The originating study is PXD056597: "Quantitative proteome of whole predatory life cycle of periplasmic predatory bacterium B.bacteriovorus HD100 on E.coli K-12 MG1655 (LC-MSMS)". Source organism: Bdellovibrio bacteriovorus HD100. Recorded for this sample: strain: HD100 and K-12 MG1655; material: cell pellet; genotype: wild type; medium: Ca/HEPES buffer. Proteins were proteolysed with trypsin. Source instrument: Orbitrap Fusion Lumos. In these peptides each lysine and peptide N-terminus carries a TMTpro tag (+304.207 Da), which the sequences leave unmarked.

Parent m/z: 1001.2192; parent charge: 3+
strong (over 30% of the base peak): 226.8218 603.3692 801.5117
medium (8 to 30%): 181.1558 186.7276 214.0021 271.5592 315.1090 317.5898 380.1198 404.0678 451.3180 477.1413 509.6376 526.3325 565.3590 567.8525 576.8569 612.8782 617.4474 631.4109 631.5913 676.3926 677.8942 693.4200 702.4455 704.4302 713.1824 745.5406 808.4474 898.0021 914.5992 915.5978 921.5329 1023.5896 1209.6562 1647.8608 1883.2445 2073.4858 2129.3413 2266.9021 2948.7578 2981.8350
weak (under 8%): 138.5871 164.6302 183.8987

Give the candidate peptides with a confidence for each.
AAAIAVIHTAMPAGDVWTIDQNK [near certain]

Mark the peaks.
451.3180 y1 +K | 565.3590 y2 +N | 693.4200 y3 +Q | 808.4474 y4 +D | 921.5329 y5 +I | 1647.8608 y12 | 631.4109 b4 | 702.4455 b5 +A | 801.5117 b6 +V | 914.5992 b7 +I | 526.3325 b8^2 +H | 576.8569 b9^2 +T | 677.8942 b11^2 +AM | 676.3926 y3-17 | 567.8525 b9-18^2 | 603.3692 b10-18^2

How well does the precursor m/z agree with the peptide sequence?
Calc. m/z 1001.2190, error +0.2 ppm.

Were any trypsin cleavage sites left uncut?
None present.

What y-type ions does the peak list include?
y1, y2, y3, y4, y5 and y12.

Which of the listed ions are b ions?
b4, b5, b6, b7, b8, b9 and b11.